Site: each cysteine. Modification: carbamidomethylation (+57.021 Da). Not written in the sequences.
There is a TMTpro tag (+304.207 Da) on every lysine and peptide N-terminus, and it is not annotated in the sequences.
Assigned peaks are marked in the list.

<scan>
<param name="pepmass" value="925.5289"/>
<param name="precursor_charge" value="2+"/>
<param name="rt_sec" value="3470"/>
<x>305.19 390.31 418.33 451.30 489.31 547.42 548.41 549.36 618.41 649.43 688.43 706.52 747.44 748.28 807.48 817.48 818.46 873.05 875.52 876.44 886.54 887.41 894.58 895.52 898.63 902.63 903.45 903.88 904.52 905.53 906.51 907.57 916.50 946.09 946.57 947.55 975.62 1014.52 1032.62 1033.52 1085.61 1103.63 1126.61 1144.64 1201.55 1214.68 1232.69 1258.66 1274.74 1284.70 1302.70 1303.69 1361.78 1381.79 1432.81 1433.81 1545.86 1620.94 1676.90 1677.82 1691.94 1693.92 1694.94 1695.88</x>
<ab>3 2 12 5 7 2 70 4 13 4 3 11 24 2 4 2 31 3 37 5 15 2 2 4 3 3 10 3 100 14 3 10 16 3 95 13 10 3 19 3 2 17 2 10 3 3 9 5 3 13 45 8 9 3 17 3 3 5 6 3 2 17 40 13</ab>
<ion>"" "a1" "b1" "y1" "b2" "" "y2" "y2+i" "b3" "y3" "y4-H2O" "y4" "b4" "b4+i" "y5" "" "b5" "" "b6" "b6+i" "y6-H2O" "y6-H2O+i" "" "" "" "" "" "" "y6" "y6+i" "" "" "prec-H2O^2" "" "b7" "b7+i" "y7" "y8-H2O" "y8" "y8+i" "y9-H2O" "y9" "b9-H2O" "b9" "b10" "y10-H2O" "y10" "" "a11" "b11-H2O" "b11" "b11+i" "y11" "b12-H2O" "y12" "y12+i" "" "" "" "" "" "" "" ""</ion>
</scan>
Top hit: LAEEAGAPTGTPK, probability 0.99
Modified residues: only the fixed ones
Precursor error: -0.5 ppm
Intensity explained: 82%
Bond coverage: 12 of 12
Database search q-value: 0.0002
Protein's organism: Streptomyces formicae
Observed mass: 1849.043 Da
Stretches of unproven order: none

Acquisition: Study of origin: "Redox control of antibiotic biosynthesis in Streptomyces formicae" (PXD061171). The biological source of the sample is Streptomyces formicae. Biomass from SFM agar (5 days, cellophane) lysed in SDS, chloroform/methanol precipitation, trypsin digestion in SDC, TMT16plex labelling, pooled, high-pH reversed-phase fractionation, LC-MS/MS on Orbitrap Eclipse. Sample details: material: whole-cell biomass; medium: SFM agar; time: 5 days growth. Digestion: trypsin. Instrument and fragmentation method: Orbitrap Eclipse, CID. Low-resolution MS/MS; allow 0.5 m/z on fragment masses.